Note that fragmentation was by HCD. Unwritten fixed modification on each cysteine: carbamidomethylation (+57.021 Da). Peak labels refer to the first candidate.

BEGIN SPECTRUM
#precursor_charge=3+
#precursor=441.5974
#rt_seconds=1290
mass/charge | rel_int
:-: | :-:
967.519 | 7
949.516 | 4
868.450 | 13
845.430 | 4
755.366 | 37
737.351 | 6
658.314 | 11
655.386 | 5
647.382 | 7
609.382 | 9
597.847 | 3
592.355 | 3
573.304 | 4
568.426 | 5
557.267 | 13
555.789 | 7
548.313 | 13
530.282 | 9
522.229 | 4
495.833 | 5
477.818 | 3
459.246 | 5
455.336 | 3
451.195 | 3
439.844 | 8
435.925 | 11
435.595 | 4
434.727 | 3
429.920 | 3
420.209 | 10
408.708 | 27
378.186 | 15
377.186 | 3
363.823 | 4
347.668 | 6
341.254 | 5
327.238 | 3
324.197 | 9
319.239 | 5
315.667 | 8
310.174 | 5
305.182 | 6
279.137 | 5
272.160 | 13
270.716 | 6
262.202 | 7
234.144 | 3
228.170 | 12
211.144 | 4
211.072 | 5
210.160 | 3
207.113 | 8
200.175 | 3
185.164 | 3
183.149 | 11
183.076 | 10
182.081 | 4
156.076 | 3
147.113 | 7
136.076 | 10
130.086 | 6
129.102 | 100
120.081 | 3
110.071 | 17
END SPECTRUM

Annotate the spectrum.
imm H = 110.071 | y1-H2O = 129.102 | y1-NH3 = 130.086 | y1 = 147.113 | a2 = 200.175 | b2-H2O = 210.160 | b2-NH3 = 211.144 | b2 = 228.170 | y2 = 234.144 | y5^2 = 279.137 | y3 = 305.182 | internal VKV = 327.238 | internal KVL = 341.254 | y7^2 = 378.186 | y4 = 420.209 | y8^2 = 434.727 | parent-H2O^3 = 435.595 | parent-NH3^3 = 435.925 | internal PTHD = 451.195 | b4 = 455.336 | internal PTHDA = 522.229 | y10^2 = 548.313 | y5 = 557.267 | y11^2 = 597.847 | y6 = 658.314 | y7-H2O = 737.351 | y7 = 755.366 | y8 = 868.450 | y9-H2O = 949.516 | y9 = 967.519

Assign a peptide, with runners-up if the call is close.
KVKVLPTHDASK
ID confidence: high, 99%

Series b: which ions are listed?
b2 and b4.

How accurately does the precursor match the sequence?
That is an error of -1.1 ppm, since the calculated m/z is 441.5979.

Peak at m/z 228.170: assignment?
At m/z 228.170: b2, corresponding to the first 2 residues (KV), charge 1+.